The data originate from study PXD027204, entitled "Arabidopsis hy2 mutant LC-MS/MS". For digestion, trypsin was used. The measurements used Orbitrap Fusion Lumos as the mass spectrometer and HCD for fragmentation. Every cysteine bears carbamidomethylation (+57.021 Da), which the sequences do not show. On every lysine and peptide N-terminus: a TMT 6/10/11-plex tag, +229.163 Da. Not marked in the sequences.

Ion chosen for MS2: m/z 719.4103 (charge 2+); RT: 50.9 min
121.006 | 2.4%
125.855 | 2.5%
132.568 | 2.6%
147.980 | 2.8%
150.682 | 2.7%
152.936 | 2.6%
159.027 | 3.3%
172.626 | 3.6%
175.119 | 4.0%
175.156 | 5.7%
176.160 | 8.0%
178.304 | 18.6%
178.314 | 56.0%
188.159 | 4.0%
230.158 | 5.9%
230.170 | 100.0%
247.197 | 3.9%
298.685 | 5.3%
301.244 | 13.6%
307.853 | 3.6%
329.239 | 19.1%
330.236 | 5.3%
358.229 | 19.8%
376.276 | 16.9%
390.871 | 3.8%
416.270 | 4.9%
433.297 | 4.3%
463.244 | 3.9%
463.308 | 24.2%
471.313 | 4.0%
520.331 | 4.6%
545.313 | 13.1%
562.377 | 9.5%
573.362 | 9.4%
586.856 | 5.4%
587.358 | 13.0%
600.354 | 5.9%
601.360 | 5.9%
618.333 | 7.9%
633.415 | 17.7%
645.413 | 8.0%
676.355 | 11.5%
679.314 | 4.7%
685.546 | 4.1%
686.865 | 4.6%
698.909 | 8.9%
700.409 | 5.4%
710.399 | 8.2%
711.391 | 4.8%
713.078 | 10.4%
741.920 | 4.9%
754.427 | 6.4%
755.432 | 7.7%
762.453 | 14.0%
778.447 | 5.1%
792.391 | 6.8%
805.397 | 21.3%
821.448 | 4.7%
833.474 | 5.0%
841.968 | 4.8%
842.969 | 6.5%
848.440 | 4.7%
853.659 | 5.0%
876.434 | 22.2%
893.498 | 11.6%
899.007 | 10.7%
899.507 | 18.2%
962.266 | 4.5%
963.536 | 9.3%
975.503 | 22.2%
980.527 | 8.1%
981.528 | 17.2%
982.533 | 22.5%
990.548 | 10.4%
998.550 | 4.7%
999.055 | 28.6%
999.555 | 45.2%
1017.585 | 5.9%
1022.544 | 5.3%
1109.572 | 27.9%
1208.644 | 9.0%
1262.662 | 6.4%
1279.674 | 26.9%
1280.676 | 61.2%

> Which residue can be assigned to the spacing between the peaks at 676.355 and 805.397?
A residue mass of 129.043, that of glutamate (E), matches the observed gap of 129.042.

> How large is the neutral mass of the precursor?
From (m/z − 1.00728) × 2 we get 1436.806 Da.

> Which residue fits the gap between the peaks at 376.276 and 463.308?
The spacing comes out at 87.032. That corresponds to serine (S), residue mass 87.032.

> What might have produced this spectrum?
#1 VSEMEAVSK: 90%

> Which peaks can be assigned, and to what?
230.170	cleaved tag
301.244	a1
329.239	b1
376.276	y1
416.270	b2
463.308	y2
545.313	b3
562.377	y3
633.415	y4
676.355	b4
710.399	precursor-H2O²⁺
762.453	y5
805.397	b5
848.440	a6
876.434	b6
893.498	y6
975.503	b7
1022.544	y7
1109.572	y8
Apparently also in the isolation window: QLEASGKPESFSGK (3+, m/z 718.08): y2 433.297, b2 471.313, y3 520.331, b3 600.354, y5 754.427, y7 980.527